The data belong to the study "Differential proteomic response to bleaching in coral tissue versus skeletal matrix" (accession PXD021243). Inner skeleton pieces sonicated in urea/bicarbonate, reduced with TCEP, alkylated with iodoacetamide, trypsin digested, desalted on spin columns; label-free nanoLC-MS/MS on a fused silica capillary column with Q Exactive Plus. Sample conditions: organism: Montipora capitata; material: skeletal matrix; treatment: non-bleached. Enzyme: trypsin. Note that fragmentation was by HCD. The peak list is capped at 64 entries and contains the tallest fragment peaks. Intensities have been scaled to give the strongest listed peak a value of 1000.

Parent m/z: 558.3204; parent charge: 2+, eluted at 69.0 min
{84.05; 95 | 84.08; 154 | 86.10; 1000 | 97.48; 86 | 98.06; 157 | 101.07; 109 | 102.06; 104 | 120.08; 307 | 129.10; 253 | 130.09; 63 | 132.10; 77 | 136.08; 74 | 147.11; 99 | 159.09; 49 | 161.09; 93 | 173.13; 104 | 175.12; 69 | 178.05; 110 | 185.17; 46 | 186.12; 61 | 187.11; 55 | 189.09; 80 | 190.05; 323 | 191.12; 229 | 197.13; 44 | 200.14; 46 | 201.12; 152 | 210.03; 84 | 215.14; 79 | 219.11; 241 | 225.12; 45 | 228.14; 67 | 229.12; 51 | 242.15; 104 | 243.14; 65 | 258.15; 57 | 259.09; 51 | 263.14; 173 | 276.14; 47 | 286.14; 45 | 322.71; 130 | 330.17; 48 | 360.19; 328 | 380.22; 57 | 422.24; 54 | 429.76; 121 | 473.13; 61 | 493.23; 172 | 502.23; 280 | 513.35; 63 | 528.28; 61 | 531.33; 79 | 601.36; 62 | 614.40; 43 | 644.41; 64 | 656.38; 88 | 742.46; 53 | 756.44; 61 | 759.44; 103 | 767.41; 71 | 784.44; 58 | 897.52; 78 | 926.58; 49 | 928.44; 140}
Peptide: AFIQKPAPPF
Estimated confidence: 99%
PTMs: none; Calculated monoisotopic mass: 1114.6175 Da; Share of listed intensity explained: 41%; Bond coverage: 6 of 9; Neutral mass: 1114.626 Da
Matched peaks: 84.05 immonium Q-NH3, 84.08 immonium K-NH3, 86.10 immonium L/I, 101.07 immonium Q, 120.08 immonium F, 191.12 a2, 219.11 b2, 263.14 y2, 360.19 y3, 528.28 y5, 656.38 y6, 756.44 b7, 767.41 y7-NH3, 784.44 y7, 897.52 y8